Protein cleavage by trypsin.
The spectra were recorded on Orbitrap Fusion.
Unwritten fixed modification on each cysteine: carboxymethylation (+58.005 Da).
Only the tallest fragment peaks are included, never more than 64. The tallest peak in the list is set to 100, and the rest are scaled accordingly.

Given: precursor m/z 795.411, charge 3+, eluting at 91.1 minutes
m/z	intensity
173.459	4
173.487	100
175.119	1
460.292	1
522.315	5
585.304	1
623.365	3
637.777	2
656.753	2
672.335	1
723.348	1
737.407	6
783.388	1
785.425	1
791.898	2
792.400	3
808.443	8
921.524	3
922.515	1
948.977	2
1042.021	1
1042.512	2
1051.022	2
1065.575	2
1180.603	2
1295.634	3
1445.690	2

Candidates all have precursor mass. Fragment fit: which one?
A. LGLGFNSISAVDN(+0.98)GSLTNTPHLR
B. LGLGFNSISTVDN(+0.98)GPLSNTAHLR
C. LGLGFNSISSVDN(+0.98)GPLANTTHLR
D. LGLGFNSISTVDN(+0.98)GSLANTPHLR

Answer: D, LGLGFNSISTVDN(+0.98)GSLANTPHLR.

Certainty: very strong
Assignments:
175.119 → y1
522.315 → y4
585.304 → b6-NH3
623.365 → y5
672.335 → b7-NH3
737.407 → y6
783.388 → y15-NH3^2+
785.425 → b8-NH3
791.898 → y15^2+
792.400 → y15^2+ M+1
808.443 → y7
921.524 → y8
948.977 → y18^2+
1042.021 → y20-H2O^2+
1042.512 → y20-NH3^2+
1051.022 → y20^2+
1065.575 → y10
1180.603 → y11
1295.634 → y12
1445.690 → b15-H2O